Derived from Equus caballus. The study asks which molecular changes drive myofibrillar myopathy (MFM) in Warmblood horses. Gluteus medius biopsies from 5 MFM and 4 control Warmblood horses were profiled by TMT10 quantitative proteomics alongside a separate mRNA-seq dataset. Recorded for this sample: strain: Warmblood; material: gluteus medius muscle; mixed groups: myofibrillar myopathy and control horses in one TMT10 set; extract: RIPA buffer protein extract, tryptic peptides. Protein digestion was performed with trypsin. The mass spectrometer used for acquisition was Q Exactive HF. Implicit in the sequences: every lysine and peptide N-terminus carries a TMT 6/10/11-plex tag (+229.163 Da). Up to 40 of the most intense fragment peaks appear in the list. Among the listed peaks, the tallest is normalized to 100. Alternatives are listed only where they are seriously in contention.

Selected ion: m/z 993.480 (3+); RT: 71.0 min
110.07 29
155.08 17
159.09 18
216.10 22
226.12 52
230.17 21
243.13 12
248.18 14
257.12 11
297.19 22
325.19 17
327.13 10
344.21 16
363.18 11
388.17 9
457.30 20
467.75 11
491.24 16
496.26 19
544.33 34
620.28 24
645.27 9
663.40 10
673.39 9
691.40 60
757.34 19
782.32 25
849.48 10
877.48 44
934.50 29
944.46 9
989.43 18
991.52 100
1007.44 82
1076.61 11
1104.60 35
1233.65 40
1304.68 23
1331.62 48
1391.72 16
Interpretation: NLSFWGGLEASQQPGAVPQHQEHTM
P(correct): 0.99
PTMs: only the fixed ones
Bonds covered: 16 of 24
From protein: Voltage-dependent L-type calcium channel subunit beta-1 (CACNB1, A0A9L0RDJ8)
Observed mass: 2977.418 Da
Residues whose order the peaks leave open: P14-V17, P18-Q19, Q21-E22, H23-M25
Interpreted peaks:
110.07 29 imm(H)
155.08 17 int. PG
159.09 18 imm(W)
216.10 22 int. SQ
226.12 52 int. QP
230.17 21 tag ion
243.13 12 int. LE
248.18 14 unknown
257.12 11 int. QQ
297.19 22 unknown
325.19 17 int. VPQ
327.13 10 unknown
344.21 16 b1
363.18 11 int. PQH
388.17 9 y3
457.30 20 b2
467.75 11 unknown
491.24 16 int. PQHQ
496.26 19 unknown
544.33 34 b3
620.28 24 int. PQHQE
645.27 9 y5
663.40 10 a4
673.39 9 b4-H2O
691.40 60 b4
757.34 19 int. PQHQEH
782.32 25 y6
849.48 10 a5
877.48 44 b5
934.50 29 b6
944.46 9 unknown
989.43 18 y8-H2O
991.52 100 b7
1007.44 82 y8
1076.61 11 a8
1104.60 35 b8
1233.65 40 b9
1304.68 23 b10
1331.62 48 y12
1391.72 16 b11